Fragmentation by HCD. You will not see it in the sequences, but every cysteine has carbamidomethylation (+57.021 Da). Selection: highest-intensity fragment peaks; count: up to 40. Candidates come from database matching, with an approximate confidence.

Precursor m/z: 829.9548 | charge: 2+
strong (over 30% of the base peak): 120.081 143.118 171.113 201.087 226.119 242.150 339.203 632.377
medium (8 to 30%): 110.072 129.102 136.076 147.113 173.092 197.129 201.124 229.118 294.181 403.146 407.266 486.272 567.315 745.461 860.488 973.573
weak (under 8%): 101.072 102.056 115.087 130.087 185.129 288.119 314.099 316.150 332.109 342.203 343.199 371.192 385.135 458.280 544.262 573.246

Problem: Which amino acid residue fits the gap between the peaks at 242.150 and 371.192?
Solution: Spacing 129.042 -> glutamate (E), residue mass 129.043.

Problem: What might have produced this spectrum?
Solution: {"GLAESDIIDIPQLFK": "99%"}

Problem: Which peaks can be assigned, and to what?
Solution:
101.072	Imm-Q
102.056	Imm-E
120.081	Imm-F
129.102	y1-H2O
130.087	y1-NH3
143.118	a2
147.113	y1
171.113	b2
173.092	internal AE-CO
185.129	internal LA
201.087	internal AE
201.124	internal DI-CO
226.119	internal PQ
229.118	internal DI
242.150	b3
288.119	internal AES
294.181	y2
314.099	internal ESD-H2O
316.150	internal SDI
332.109	internal ESD
339.203	internal IPQ
342.203	internal DII
343.199	a4
371.192	b4
403.146	internal AESD
407.266	y3
486.272	internal PQLF
573.246	b6
632.377	y5
745.461	y6
860.488	y7
973.573	y8

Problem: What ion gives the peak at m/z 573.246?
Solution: m/z 573.246 is b6: the first 6 residues (GLAESD), charge 1+.

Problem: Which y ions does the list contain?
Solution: y1, y2, y3, y5, y6, y7 and y8.